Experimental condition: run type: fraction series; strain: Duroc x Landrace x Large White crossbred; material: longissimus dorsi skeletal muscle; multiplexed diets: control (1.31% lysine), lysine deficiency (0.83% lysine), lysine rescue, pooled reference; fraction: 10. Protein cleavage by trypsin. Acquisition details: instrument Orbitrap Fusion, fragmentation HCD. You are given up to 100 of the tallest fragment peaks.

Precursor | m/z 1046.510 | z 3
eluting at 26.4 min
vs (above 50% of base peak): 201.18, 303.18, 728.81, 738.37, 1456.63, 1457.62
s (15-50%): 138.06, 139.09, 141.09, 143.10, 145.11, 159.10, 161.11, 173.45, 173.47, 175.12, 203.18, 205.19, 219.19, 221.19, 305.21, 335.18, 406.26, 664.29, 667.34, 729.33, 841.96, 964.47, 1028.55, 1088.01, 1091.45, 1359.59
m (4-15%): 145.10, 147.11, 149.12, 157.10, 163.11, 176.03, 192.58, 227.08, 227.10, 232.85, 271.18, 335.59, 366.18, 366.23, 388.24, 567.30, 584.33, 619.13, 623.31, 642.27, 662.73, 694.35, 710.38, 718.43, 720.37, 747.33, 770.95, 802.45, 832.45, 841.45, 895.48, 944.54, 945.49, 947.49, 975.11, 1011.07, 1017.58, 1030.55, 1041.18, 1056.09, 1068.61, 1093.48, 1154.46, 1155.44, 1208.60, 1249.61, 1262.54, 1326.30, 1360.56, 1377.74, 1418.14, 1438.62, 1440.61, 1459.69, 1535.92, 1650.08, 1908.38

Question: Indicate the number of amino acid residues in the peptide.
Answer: Peptide length = 24 residues.

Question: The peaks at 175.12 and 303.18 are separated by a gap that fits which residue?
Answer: The residue mass of glutamine (Q) is 128.06, which matches the gap of 128.06.

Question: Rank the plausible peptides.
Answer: (itraq8)-TC(cam)TAPEPSTK(itraq8)PPGNPC(cam)SGSANDQR [99%]

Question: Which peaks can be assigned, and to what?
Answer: 175.12 [y1]; 303.18 [y2]; 366.18 [PPGN internal]; 406.26 [b1]; 667.34 [b3]; 710.38 [a4]; 720.37 [b4-H2O]; 728.81 [y14++]; 729.33 [y7-H2O]; 738.37 [b4]; 747.33 [y7]; 832.45 [b10-H2O++]; 841.45 [b10++]; 841.96 [b10++ iso1]; 944.54 [PEPSTK(itraq8) internal]; 964.47 [b6]; 1091.45 [y10]; 1249.61 [b9]; 1262.54 [y12]; 1359.59 [y13]; 1438.62 [y14-H2O]; 1456.63 [y14]

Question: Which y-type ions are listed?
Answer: y1, y2, y7, y10, y12, y13 and y14.

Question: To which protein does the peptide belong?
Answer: Complement factor properdin (CFP, A0A0B8RZN8), residues 221 to 244.

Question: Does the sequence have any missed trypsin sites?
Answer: No.